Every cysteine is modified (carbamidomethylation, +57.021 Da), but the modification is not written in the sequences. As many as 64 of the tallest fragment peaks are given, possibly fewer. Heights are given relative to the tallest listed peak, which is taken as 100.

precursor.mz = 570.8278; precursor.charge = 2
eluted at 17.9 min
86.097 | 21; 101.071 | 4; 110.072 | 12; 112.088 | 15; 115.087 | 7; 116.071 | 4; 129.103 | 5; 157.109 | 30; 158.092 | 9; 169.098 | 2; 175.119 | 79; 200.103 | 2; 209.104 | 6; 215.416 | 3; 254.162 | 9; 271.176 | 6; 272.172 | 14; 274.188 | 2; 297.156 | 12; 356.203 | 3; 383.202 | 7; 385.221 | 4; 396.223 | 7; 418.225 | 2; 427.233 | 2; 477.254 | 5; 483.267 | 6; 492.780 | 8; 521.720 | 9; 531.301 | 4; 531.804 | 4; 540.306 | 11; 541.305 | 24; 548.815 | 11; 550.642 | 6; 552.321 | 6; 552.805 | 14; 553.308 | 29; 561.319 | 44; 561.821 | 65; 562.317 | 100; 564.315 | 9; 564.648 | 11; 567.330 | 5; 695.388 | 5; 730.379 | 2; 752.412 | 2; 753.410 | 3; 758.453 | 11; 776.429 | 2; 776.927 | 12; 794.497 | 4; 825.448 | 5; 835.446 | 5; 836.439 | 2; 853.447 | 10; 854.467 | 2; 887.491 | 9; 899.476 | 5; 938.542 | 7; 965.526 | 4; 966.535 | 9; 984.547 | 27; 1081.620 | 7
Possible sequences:
#1 RPEAIQGTIR, high
Calculated monoisotopic mass: 1139.6411 Da | Mass error: -0.1 ppm | Share of listed intensity explained: 58% | Bond coverage: 8 of 9 | Source protein: Enoyl-CoA hydratase/isomerase (FRAAL3397, Q0RKB7) | Observed mass: 1139.641 Da | Stretches of unproven order: A4-I5
Explained peaks: 175.12 y(1) +R; 758.45 y(7); 887.49 y(8) +E; 984.55 y(9) +P; 492.78 y(9)^2; 254.16 b(2) +RP; 383.20 b(3) +E; 567.33 b(5) +AI; 695.39 b(6) +Q; 752.41 b(7) +G; 853.45 b(8) +T; 427.23 b(8)^2; 966.54 b(9) +I; 157.11 y(1)-H2O; 158.09 y(1)-NH3; 271.18 y(2)-NH3; 835.45 b(8)-H2O; 836.44 b(8)-NH3; 418.23 b(8)-H2O^2; 938.54 a(9); 561.82 precursor-H2O^2; 562.32 precursor-NH3^2; 86.10 immonium L/I; 101.07 immonium Q; 112.09 immonium R-NH3

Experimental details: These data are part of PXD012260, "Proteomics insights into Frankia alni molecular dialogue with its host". The sample originates from Frankia alni ACN14a. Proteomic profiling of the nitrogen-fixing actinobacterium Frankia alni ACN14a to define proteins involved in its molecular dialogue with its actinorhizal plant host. Recorded for this sample: strain: ACN14a. enzyme=trypsin. For these measurements the instrument was Q Exactive.